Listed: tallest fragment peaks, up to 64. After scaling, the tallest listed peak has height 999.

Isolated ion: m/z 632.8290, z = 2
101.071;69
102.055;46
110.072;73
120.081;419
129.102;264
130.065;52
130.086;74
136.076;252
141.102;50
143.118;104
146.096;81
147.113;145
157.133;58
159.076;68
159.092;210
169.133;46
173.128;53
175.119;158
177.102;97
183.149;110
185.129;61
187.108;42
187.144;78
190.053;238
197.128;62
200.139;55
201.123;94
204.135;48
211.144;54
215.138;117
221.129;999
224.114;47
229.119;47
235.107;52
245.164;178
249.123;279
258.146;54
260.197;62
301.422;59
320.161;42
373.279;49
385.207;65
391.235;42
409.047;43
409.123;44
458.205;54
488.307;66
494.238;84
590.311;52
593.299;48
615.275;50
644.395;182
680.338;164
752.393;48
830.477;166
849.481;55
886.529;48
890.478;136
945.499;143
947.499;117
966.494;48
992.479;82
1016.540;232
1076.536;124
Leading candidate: TFADWGVDLLK
Confidence in the match: very strong, 99%
Alternative assignments: -
Modified residues: none; Chemical formula: C60H89N13O17; Calculated mass: 1263.6499 Da; Matched intensity: 50%; Protein match: Alpha-galactosidase (GLA, A0A9L0SJG7); Protein positions: 162-172; Organism: Equus caballus; Measured neutral mass: 1263.643 Da; Order not fixed by the main ion series: T1-F2, G6-V7
Identified fragments: imm. F = 120.081 | y1-H2O+ = 129.102 | y1-NH3+ = 130.086 | y1+ = 147.113 | imm. W = 159.092 | internal DL-CO = 201.123 | a2+ = 221.129 | internal DL = 229.119 | b2+ = 249.123 | y2+ = 260.197 | b3+ = 320.161 | y3+ = 373.279 | internal GVDL = 385.207 | internal DWGV = 458.205 | y4+ = 488.307 | y6+ = 644.395 | y7+ = 830.477 | y8+ = 945.499 | y9+ = 1016.540

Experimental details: The analysed material came from Equus caballus. The sample: material: embryo (conceptus). Digestion of the proteins employed trypsin. Instrument and fragmentation method: Q Exactive HF, HCD.